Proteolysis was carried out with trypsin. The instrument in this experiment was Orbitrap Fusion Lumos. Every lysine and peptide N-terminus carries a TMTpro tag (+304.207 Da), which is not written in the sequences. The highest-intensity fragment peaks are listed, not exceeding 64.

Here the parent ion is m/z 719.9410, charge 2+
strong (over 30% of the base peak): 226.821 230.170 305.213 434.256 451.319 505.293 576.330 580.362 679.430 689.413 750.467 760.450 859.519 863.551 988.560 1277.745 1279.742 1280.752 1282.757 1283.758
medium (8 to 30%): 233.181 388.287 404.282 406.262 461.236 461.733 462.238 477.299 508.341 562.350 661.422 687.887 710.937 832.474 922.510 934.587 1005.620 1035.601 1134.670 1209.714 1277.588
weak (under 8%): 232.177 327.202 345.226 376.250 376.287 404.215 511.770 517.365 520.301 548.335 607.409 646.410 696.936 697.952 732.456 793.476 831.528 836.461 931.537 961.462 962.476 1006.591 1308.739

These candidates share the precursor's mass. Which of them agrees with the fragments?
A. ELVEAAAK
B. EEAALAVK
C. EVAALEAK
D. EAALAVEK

D

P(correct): 0.99
Assignments:
y1+	451.319
y2+	580.362
y3+	679.430
y4+	750.467
y5+	863.551
y6+	934.587
y7+	1005.620
b1+	434.256
b2+	505.293
b3+	576.330
b4+	689.413
b5+	760.450
b6+	859.519
b7+	988.560
y2-H2O+	562.350
y3-H2O+	661.422
y4-H2O+	732.456
a1+	406.262
a2+	477.299
a3+	548.335
a6+	831.528
p-H2O++	710.937
int(AALA)	327.202
cleaved tag	305.213
Probably co-isolated: VIEGEVGK [z=2] - y2+ 508.341, b2+ 517.365, y3+ 607.409, b3+ 646.410, y5+ 793.476, b5+ 832.474, y6+ 922.510, b6+ 931.537, y7+ 1035.601